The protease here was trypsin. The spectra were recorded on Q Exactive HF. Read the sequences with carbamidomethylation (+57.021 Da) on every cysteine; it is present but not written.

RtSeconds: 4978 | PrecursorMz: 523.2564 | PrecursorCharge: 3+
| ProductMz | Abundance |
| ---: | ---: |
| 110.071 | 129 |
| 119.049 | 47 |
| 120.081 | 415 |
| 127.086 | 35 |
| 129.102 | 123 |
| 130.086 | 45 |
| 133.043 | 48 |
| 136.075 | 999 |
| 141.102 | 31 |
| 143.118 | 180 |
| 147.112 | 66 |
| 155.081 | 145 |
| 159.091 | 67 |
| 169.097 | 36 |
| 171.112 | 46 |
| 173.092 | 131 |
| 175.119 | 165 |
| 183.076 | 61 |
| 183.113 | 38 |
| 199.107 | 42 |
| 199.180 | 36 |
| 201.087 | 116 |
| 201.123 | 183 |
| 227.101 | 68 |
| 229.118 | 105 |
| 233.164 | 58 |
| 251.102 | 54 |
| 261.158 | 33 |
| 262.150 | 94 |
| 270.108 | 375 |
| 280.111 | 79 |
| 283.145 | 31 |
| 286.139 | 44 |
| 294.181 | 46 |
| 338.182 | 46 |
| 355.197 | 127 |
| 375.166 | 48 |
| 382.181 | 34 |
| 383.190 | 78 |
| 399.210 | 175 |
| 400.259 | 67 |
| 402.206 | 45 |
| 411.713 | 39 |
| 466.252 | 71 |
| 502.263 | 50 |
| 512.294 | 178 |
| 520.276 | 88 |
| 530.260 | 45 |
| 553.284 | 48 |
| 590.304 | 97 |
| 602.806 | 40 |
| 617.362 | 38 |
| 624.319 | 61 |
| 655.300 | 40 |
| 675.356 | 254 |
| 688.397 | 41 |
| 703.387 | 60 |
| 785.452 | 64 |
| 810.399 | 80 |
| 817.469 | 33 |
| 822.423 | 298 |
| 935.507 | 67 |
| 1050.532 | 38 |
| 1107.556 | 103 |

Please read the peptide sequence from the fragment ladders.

The precursor ion at m/z 523.2564 carries charge 3+, so its neutral mass is 1566.747 Da.

y fragments, read from the C-terminus, starting with one water and one proton (19.018):
y1 175.119: +156.101 = R
y2 262.150: +87.031 = S
y3 399.210: +137.060 = H
y4 512.294: +113.084 = L/I
y5 675.356: +163.062 = Y
y6 822.423: +147.067 = F
y7 935.507: +113.084 = L/I
y8 1050.532: +115.025 = D
y9 1107.556: +57.024 = G
The last y ion falls 460.20 short of MH+, which corresponds to a gap (residues unknown)

These steps get as far as [460.20 Da]GDLFYLHSR, leaving the gaps open. L stands for leucine or isoleucine, which have the same mass.

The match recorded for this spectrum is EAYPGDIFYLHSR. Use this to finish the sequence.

EAYP accounts for the 460.20 gap (calc. 460.196).
Peptide mass: 1566.747 Da (calculated).

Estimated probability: 99%
Assignments:
* 175.119 = y1
* 262.150 = y2
* 399.210 = y3
* 512.294 = y4
* 675.356 = y5
* 338.182 = y5++
* 822.423 = y6
* 411.713 = y6++
* 935.507 = y7
* 1050.532 = y8
* 1107.556 = y9
* 602.806 = y10++
* 402.206 = y10+++
* 201.087 = b2
* 382.181 = y3-NH3
* 183.076 = b2-H2O
* 173.092 = a2
* 127.086 = internal PG-CO
* 155.081 = internal PG
* 201.123 = internal DI-CO
* 229.118 = internal DI
* 233.164 = internal IF-CO
* 261.158 = internal IF
* 270.108 = internal PGD
* 286.139 = internal GDI
* 383.190 = internal PGDI
* 530.260 = internal PGDIF
* 110.071 = imm(H)
* 120.081 = imm(F)
* 136.075 = imm(Y)